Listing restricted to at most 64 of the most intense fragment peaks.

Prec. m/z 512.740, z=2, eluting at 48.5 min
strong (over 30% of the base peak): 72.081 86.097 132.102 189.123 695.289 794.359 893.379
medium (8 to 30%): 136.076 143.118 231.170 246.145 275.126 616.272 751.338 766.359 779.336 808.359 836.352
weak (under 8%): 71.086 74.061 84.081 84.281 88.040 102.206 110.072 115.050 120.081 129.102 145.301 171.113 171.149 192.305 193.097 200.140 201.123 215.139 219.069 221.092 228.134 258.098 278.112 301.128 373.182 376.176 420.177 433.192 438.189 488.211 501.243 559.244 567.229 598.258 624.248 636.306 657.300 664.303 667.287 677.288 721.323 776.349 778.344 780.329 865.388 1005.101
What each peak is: 132.102: y1 | 189.123: y2 | 246.145: y3 | 373.182: b3 | 488.211: b4 | 559.244: b5 | 616.272: b6 | 779.336: b7 | 836.352: b8 | 893.379: b9 | 171.113: y2-H2O | 228.134: y3-H2O | 598.258: b6-H2O | 438.189: b9-H2O(2+) | 88.040: a1 | 751.338: a7 | 808.359: a8 | 115.050: int. GG | 193.097: int. GY-CO | 221.092: int. GY | 278.112: int. GYG | 74.061: imm(T) | 86.097: imm(L/I) | 136.076: imm(Y)
Best match: DTRDAGYGGL, probability 80% or DTRDAGYGGI, probability 20%
These differ only by I and L, which have the same mass.
Precursor neutral mass: 1023.465 Da

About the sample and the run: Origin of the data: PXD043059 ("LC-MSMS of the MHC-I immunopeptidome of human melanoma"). Origin (species): Homo sapiens. Experimental condition: extract: MHC class I immunoprecipitated peptides. Take into account that no protease digestion was applied to these peptides. The mass spectrometer was orbitrap.